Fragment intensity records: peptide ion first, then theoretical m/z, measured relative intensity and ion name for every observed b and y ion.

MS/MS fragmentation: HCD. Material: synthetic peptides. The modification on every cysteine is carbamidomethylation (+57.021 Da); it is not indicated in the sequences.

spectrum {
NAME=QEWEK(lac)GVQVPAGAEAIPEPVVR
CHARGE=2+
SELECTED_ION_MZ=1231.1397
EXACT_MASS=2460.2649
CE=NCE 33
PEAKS
175.119,25 y1+
258.108,10 b2+
470.309,13 y4+
696.404,31 y6+
880.525,12 y8+
1305.716,100 y13+
1404.785,14 y14+
1532.843,17 y15+
1688.933,10 y17+
}

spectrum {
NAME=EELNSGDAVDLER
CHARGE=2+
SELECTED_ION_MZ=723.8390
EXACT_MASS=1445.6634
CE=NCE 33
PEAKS
175.119,44 y1+
259.092,89 b2+
304.162,19 y2+
372.177,5 b3+
417.246,51 y3+
486.219,4 b4+
532.273,47 y4+
631.341,35 y5+
702.378,73 y6+
817.405,30 y7+
874.427,81 y8+
961.458,100 y9+
1075.501,85 y10+
1143.516,7 b11+
1188.585,34 y11+
}

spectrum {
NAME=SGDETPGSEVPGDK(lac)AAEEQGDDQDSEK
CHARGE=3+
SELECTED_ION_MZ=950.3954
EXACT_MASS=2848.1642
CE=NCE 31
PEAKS
145.061,9 b2+
147.113,14 y1+
182.097,2 y3++
260.088,18 b3+
363.187,16 y3+
389.130,8 b4+
418.667,4 y7++
478.214,16 y4+
490.178,30 b5+
587.231,1 b6+
606.273,19 y5+
644.252,3 b7+
721.300,39 y6+
731.284,7 b8+
811.345,2 y14++
836.327,36 y7+
893.348,52 y8+
897.369,7 y16++
945.895,100 y17++
959.395,25 b10+
995.430,5 y18++
1021.407,12 y9+
1150.449,29 y10+
1228.496,3 b13+
1279.492,16 y11+
1350.529,14 y12+
1421.566,6 y13+
1621.682,1 y14+
1736.709,1 y15+
}

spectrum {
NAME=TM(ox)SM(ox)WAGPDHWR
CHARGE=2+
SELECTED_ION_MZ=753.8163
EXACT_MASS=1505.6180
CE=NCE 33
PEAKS
175.119,35 y1+
249.090,21 b2+
336.122,15 b3+
361.198,18 y2+
483.158,7 b4+
498.257,70 y3+
512.741,6 y8++
586.259,4 y9++
613.284,4 y4+
629.775,8 y10++
710.337,30 y5+
740.274,4 b6+
767.358,100 y6+
838.395,75 y7+
1024.475,56 y8+
1171.510,6 y9+
1258.542,10 y10+
}

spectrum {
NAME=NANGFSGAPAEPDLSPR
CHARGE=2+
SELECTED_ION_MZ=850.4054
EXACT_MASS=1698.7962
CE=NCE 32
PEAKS
175.119,61 y1+
186.087,35 b2+
272.172,22 y2+
300.130,7 b3+
359.204,18 y3+
472.288,24 y4+
504.220,8 b5+
555.283,2 y11++
591.252,6 b6+
684.367,38 y6+
719.311,1 b8+
813.410,3 y7+
816.363,2 b9+
884.447,7 y8+
981.500,100 y9+
1016.443,2 b11+
1052.537,15 y10+
1109.559,37 y11+
1196.591,94 y12+
1341.607,1 b14+
1343.659,4 y13+
1400.680,21 y14+
1514.723,3 y15+
}

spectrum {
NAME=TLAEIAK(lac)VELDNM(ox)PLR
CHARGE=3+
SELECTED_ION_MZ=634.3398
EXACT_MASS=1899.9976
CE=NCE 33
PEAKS
175.119,59 y1+
215.139,97 b2+
266.649,6 y4++
286.176,26 b3+
288.203,12 y2+
385.256,100 y3+
400.232,13 b7++
415.219,40 b4+
437.726,7 y7++
514.287,10 b9++
528.303,23 b5+
532.291,18 y4+
551.782,5 y9++
599.340,37 b6+
646.334,57 y5+
761.361,80 y6+
799.456,24 b7+
874.445,74 y7+
1003.488,77 y8+
1027.567,9 b9+
1102.556,45 y9+
1302.672,6 y10+
}

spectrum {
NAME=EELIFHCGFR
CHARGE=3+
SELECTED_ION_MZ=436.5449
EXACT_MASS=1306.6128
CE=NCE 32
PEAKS
175.119,13 y1+
259.092,7 b2+
322.187,3 y2+
338.653,97 y5++
372.177,1 b3+
379.209,18 y3+
412.187,100 y6++
468.729,31 y7++
485.261,1 b4+
525.271,12 y8++
539.240,79 y4+
589.792,1 y9++
676.298,37 y5+
823.367,28 y6+
936.451,3 y7+
986.440,1 b8+
}

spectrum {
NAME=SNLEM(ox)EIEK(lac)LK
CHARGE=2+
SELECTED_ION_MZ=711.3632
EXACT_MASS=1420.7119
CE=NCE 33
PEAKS
147.113,32 y1+
202.082,100 b2+
260.197,17 y2+
315.166,18 b3+
444.209,5 b4+
460.313,30 y3+
489.762,6 y7++
589.356,36 y4+
702.440,23 y5+
831.482,31 y6+
978.518,32 y7+
1107.560,18 y8+
1220.644,8 y9+
}

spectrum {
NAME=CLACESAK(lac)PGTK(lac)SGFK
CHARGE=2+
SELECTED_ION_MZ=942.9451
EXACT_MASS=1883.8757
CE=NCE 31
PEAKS
147.113,4 y1+
294.181,2 y2+
351.203,1 y3+
438.235,11 y4+
547.298,2 y9++
634.232,1 b5+
638.351,7 y5+
721.264,3 b6+
724.331,2 b12++
796.420,1 y7+
862.930,2 y15++
893.473,100 y8+
1093.589,19 y9+
1164.626,3 y10+
1251.658,14 y11+
1380.701,5 y12+
}

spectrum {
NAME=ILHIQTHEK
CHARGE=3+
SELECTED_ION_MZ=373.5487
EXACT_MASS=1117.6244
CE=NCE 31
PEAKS
147.113,43 y1+
207.111,5 y3++
227.175,9 b2+
239.163,1 b4++
257.635,2 y4++
276.155,16 y2+
303.192,3 b5++
364.234,26 b3+
378.206,11 y6++
413.214,18 y3+
422.245,2 b7++
446.735,100 y7++
477.318,2 b4+
486.767,1 b8++
503.277,70 y8++
514.262,14 y4+
605.377,1 b5+
642.321,20 y5+
755.405,43 y6+
892.464,3 y7+
}

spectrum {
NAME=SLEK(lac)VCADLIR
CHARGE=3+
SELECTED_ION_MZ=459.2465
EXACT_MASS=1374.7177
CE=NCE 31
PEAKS
175.119,87 y1+
201.123,43 b2+
265.645,8 b4++
288.203,21 y2+
330.166,43 b3+
401.287,25 y3+
430.713,14 b7++
516.314,37 y4+
530.282,34 b4+
587.351,100 y5+
629.350,17 b5+
}

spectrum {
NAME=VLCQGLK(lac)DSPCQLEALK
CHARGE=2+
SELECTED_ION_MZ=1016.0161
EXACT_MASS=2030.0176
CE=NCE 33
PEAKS
147.113,62 y1+
213.160,95 b2+
260.197,53 y2+
331.234,92 y3+
460.277,100 y4+
558.270,16 b5+
573.361,69 y5+
701.419,34 y6+
1073.530,35 b9+
1530.783,44 y13+
}

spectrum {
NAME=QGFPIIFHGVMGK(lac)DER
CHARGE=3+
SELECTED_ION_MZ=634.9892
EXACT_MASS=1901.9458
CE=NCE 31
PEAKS
175.119,82 y1+
186.087,39 b2+
304.162,100 y2+
333.156,36 b3+
338.667,3 y5++
404.187,4 y6++
419.188,13 y3+
430.208,6 b4+
453.721,9 y7++
482.232,11 y8++
550.761,63 y9++
614.321,5 b11++
619.305,12 y4+
624.296,27 y10++
676.326,32 y5+
680.838,29 y11++
737.380,41 y12++
785.906,63 y13++
807.367,47 y6+
859.440,24 y14++
887.951,3 y15++
906.435,18 y7+
963.456,92 y8+
997.525,1 b9+
1100.515,28 y9+
1247.584,35 y10+
1360.668,14 y11+
1570.805,1 y13+
}

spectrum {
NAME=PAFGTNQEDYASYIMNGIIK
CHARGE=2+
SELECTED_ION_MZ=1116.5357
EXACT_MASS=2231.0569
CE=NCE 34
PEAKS
147.113,57 y1+
169.097,100 b2+
260.197,46 y2+
316.166,20 b3+
373.187,18 b4+
430.302,27 y4+
544.345,34 y5+
588.278,15 b6+
675.386,54 y6+
788.470,27 y7+
951.533,21 y8+
960.406,34 b9+
1038.565,25 y9+
1272.666,19 y11+
1281.538,17 b12+
1387.693,19 y12+
1516.735,23 y13+
}